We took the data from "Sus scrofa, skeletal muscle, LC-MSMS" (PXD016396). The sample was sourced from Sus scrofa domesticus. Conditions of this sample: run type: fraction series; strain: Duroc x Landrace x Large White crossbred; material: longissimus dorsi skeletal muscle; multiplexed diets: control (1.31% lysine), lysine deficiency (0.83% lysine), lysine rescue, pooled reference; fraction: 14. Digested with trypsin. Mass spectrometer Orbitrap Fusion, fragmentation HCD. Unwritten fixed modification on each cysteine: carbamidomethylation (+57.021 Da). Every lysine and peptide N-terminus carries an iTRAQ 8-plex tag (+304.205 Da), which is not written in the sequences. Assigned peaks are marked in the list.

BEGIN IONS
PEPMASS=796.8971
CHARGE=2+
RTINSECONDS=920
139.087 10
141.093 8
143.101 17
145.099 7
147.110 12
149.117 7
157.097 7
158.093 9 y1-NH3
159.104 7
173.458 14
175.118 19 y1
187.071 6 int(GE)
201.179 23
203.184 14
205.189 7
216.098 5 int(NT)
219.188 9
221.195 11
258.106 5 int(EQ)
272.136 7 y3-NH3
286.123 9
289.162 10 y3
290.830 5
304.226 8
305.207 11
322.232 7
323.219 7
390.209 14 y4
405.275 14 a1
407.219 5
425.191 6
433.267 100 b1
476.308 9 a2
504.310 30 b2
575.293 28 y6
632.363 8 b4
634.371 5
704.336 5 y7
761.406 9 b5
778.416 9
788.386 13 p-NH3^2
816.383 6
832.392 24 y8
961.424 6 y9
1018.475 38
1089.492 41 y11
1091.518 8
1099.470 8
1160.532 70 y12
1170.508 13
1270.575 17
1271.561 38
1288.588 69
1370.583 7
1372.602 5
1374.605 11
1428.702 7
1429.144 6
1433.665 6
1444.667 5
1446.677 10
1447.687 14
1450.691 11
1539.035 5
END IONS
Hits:
* QAAGEQEANTGGR | 99%
Chemical formula: C56[13C]7H105N22[15N]O25; Calculated mass: 1591.7857 Da; Error: -3.8 ppm; Measured neutral mass: 1591.780 Da; Order not fixed by the main ion series: A3-G4, A8-N9